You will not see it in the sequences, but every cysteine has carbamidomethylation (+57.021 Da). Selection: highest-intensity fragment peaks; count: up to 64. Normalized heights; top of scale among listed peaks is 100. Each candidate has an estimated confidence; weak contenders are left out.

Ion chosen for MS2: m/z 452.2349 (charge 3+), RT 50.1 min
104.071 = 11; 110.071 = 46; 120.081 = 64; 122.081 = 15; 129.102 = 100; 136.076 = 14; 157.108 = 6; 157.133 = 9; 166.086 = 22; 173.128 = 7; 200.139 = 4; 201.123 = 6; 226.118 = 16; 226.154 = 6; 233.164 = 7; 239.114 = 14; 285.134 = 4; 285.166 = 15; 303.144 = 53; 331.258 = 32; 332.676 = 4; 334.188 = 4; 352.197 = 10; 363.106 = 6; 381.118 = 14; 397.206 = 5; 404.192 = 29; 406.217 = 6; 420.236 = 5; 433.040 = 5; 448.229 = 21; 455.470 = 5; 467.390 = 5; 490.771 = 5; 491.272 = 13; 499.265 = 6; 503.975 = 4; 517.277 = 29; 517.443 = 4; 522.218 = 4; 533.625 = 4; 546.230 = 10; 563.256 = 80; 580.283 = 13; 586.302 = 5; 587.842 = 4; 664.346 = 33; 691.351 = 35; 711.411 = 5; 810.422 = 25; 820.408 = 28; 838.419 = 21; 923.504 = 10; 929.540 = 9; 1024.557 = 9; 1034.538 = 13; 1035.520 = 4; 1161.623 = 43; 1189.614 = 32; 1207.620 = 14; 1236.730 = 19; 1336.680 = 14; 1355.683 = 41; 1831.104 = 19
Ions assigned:
mz,ion
110.071,immonium H
120.081,immonium F
136.076,immonium Y
166.086,y1
239.114,internal TH
285.134,y2-H2O
285.166,b2
303.144,y2
332.676,y5(2+)
334.188,internal LTH-H2O
352.197,internal LTH
404.192,y3
420.236,a3
448.229,b3
499.265,y4-H2O
517.277,y4
546.230,b4-NH3
563.256,b4
586.302,b9-H2O(2+)
664.346,y5
691.351,b5
810.422,a6
820.408,b6-H2O
838.419,b6
1034.538,b8-H2O
1035.520,b8-NH3
1189.614,b9
Likeliest peptide: RQYDKFLTHF
Match probability: 99%
Mods: none | Elemental formula: C64H91N17O16 | Monoisotopic mass: 1353.6830 Da | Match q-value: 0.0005 | Observed mass: 1353.683 Da

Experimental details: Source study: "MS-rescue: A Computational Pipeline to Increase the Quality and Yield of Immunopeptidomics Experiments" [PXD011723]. This sample is of Homo sapiens origin. The analysis was done without digesting the sample with a protease. Instrument = Orbitrap Fusion Lumos.